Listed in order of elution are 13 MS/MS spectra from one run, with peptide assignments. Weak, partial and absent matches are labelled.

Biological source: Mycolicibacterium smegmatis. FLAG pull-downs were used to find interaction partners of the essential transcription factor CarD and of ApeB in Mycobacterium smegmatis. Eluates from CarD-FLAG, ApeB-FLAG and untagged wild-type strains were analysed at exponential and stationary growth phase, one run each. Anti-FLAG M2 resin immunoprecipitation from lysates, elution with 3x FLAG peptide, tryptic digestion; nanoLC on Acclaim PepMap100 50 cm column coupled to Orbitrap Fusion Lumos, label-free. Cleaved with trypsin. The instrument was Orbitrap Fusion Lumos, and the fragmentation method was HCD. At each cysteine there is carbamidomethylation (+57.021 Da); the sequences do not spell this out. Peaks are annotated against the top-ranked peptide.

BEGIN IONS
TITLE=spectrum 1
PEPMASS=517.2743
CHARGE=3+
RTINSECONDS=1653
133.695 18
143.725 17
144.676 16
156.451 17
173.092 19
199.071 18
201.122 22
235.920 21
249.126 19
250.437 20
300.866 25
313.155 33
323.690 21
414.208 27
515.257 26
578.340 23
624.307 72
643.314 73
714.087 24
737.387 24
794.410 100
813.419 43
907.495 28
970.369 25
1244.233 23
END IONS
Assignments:
internal-LS	201.122
b5-H2O++	249.126
b6-H2O++	313.155
b4	414.208
b5	515.257
y5	624.307
b6	643.314
y6	737.387
y7	794.410
b8	813.419
y8	907.495
Proposed peptide: RAGETQLGLSNTFR
Confidence: 90%
Runners-up: none found
Chemical formula: C65H108N22O22 | Explained intensity: 62%

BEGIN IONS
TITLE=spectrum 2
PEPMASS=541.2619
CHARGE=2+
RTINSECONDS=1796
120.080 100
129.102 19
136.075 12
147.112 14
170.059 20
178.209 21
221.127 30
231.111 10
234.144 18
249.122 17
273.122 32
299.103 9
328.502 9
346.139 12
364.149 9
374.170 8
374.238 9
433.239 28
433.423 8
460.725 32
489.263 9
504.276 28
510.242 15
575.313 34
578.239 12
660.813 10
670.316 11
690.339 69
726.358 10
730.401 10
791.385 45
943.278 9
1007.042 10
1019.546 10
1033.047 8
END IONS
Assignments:
F immonium	120.080
y1-H2O	129.102
y1	147.112
internal-FT-CO	221.127
internal-FT-H2O	231.111
y2	234.144
internal-FT	249.122
b2-H2O	273.122
internal-FTD-H2O	346.139
internal-FTD	364.149
b3-H2O	374.170
y4	433.239
y9-H2O++	460.725
y5	504.276
y6	575.313
b5	578.239
y7	690.339
y8	791.385
Proposed peptide: (ac)-TFTDAAAQSK
Confidence: 99%
Runners-up: none found
Chemical formula: C46H72N12O18 | Explained intensity: 73%
Apparently also in the isolation window: MGHAGAIISGGKGTADEKFAALQDAGVK/5 at m/z 540.88, with y4 374.238, y5 489.263, y7 730.401, y10 1019.546

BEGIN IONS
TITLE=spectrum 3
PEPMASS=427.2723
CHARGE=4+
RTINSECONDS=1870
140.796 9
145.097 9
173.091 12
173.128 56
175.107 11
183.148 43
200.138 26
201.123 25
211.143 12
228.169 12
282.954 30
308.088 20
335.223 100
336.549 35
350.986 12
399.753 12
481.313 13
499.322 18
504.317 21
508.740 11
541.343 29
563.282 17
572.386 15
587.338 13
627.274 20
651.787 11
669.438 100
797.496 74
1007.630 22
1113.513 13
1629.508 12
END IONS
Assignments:
internal-TA-CO	145.097
internal-TA	173.091
a2	173.128
internal-PI-CO	183.148
b2	201.123
internal-PI	211.143
internal-VK	228.169
y6++	335.223
y10+++	336.549
y10++	504.317
y5	572.386
y6	669.438
y8	797.496
y10	1007.630
Proposed peptide: VTTAVKVPIGAPVRIGK
Confidence: 90%
Runners-up: none found
Chemical formula: C78H140N22O20 | Explained intensity: 66%

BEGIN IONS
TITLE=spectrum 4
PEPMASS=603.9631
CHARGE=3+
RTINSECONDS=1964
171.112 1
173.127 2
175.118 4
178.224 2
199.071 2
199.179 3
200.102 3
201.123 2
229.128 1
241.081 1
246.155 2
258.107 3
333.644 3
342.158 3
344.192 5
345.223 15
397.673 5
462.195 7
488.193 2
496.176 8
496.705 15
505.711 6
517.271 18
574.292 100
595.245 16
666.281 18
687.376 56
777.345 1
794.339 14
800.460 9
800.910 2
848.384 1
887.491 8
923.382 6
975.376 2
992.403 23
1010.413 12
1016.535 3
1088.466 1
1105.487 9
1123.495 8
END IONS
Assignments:
internal-AV	171.112
internal-SL-CO	173.127
y1	175.118
internal-AQ	200.102
internal-SL	201.123
y2-NH3	229.128
y2	246.155
internal-QE	258.107
b7++	333.644
y7++	344.192
y3	345.223
b8++	397.673
b9++	462.195
b5	496.176
b10-H2O++	496.705
b10++	505.711
y5	517.271
y6	574.292
b6	595.245
b7	666.281
y7	687.376
b8	794.339
y8	800.460
y9	887.491
b9	923.382
b10-H2O	992.403
b10	1010.413
y10	1016.535
b11-H2O	1105.487
b11	1123.495
Proposed peptide: DDHGAVAQESLIGGDVAR
Confidence: 99%
Runners-up: none found
Chemical formula: C74H120N24O29 | Explained intensity: 95%

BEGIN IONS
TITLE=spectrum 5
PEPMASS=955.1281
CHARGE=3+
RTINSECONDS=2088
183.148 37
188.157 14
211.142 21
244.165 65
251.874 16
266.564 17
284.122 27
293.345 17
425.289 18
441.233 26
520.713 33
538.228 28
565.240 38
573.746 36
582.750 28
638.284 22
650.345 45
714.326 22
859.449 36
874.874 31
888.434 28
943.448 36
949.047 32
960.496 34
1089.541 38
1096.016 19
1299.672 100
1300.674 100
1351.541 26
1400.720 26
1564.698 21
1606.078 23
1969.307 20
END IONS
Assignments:
internal-PI-CO	183.148
internal-PI	211.142
y2	244.165
internal-TPIE	441.233
b10-H2O++	538.228
b11-H2O++	573.746
b11++	582.750
y13++	650.345
y9	859.449
y10	960.496
y11	1089.541
y13	1299.672
y13 iso1	1300.674
y14	1400.720
b15	1564.698
Proposed peptide: QTKDDDTTSTAVEATPIETSADSAALPK
Confidence: 90%
Runners-up: none found
Chemical formula: C118H195N31O51 | Explained intensity: 59%

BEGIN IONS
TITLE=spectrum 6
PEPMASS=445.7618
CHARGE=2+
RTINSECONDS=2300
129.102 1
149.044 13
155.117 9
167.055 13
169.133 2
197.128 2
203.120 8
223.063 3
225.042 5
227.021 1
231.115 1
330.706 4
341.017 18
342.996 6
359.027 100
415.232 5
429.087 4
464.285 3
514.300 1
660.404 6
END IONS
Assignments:
y1-H2O	129.102
a2	203.120
b2	231.115
y6++	330.706
y4	464.285
y6	660.404
Proposed peptide: VMPVFAVK
Confidence: 90%
Runners-up: none found
Chemical formula: C43H71N9O9S | Explained intensity: 11%

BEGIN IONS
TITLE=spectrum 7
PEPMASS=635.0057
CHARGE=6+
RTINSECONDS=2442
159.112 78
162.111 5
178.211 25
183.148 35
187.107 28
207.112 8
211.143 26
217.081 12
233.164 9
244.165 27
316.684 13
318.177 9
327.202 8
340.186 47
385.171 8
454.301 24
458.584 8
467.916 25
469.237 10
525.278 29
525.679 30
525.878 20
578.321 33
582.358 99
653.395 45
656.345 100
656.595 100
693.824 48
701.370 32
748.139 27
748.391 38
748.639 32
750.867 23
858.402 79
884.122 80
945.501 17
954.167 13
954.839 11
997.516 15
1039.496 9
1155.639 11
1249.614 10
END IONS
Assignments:
y2	244.165
b6++	316.684
y7++	327.202
internal-PLE	340.186
y4	454.301
b12+++	467.916
y11++	578.321
y6	582.358
y7	653.395
b12++	701.370
b24+++	884.122
y9	945.501
b26+++	954.167
y11	1155.639
Proposed peptide: RLPHGAYVELHQPLGPVDEHGHPIPLEYAGAPLPK
Confidence: 60%
Runners-up: none found

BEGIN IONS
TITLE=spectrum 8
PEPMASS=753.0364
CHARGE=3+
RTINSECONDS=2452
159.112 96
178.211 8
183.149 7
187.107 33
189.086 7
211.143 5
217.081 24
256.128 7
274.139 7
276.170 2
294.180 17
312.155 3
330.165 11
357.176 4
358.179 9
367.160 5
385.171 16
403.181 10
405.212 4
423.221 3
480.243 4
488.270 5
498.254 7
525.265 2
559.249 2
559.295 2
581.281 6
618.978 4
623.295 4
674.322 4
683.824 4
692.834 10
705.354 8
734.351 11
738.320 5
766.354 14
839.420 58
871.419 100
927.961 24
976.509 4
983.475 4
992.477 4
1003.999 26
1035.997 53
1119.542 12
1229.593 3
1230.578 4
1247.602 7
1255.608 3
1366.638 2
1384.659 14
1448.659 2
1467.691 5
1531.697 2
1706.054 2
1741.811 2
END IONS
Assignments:
b4	357.176
y11++	559.249
b12	1255.608
Proposed peptide: ALDGQEVTVLNDADAAGLAEER
Confidence: 60%
Runners-up: none found

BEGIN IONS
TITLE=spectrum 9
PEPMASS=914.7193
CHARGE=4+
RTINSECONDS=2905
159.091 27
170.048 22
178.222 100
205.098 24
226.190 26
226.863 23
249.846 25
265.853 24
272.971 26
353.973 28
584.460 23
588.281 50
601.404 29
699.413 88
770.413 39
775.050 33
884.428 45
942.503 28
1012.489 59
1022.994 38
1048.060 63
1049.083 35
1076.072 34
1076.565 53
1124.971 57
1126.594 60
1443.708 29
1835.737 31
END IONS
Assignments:
W immonium	159.091
b10++	588.281
y6	699.413
b8	884.428
y9	942.503
b9	1012.489
y21++	1076.072
y21++ iso1	1076.565
y22++	1126.594
Proposed peptide: RAGQWVADQYASATGPVNIVQLEGTTGADPAIDRK
Confidence: 60%
Runners-up: none found

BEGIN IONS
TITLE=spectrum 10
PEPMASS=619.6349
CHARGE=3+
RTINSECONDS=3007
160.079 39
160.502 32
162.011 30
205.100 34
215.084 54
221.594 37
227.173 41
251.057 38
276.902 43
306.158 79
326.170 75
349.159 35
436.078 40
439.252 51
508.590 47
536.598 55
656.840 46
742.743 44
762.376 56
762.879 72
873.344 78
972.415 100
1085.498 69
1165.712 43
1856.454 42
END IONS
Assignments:
a2	205.100
b2-H2O	215.084
y2	306.158
internal-PDI	326.170
internal-PDIL	439.252
y13+++	508.590
y13++	762.376
y13++ iso1	762.879
y7	873.344
y8	972.415
y9	1085.498
Proposed peptide: MTTPDILLVEADHDMR
Confidence: 90%
Runners-up: none found
Chemical formula: C78H129N21O27S2 | Explained intensity: 56%

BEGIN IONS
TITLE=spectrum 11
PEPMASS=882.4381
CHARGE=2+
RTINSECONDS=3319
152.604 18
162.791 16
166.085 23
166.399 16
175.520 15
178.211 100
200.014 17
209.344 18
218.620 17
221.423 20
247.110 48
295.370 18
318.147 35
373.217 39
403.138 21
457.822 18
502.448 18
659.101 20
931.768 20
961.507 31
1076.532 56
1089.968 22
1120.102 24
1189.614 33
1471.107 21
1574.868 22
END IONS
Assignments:
b2	247.110
b3	318.147
y3	373.217
y9	961.507
y10	1076.532
y11	1189.614
Proposed peptide: VM(ox)AADAIDAAAEFVPTR
Confidence: 90%
Runners-up: none found
Chemical formula: C76H122N20O26S | Explained intensity: 34%

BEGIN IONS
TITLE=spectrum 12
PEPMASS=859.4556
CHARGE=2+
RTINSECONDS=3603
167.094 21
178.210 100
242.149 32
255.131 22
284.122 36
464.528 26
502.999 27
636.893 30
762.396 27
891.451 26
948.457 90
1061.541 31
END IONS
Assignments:
internal-IQ	242.149
b3	284.122
y7	762.396
y9	948.457
y10	1061.541
Proposed peptide: DAPFLLIGEGTSEIQK
Confidence: 90%
Runners-up: none found
Chemical formula: C77H124N18O26 | Explained intensity: 46%

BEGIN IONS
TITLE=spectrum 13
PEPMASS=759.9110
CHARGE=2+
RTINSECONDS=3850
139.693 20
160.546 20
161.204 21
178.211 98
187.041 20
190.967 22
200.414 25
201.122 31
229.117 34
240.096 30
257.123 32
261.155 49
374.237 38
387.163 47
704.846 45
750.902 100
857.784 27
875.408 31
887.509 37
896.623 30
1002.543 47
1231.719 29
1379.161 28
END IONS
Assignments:
internal-LD-CO	201.122
internal-LD	229.117
b2-NH3	240.096
b2	257.123
y2	261.155
y3	374.237
b3-NH3	387.163
precursor-H2O++	750.902
y8	887.509
y9	1002.543
Proposed peptide: QQFLDGLTELINK
Confidence: 90%
Runners-up: none found
Chemical formula: C68H111N17O22 | Explained intensity: 52%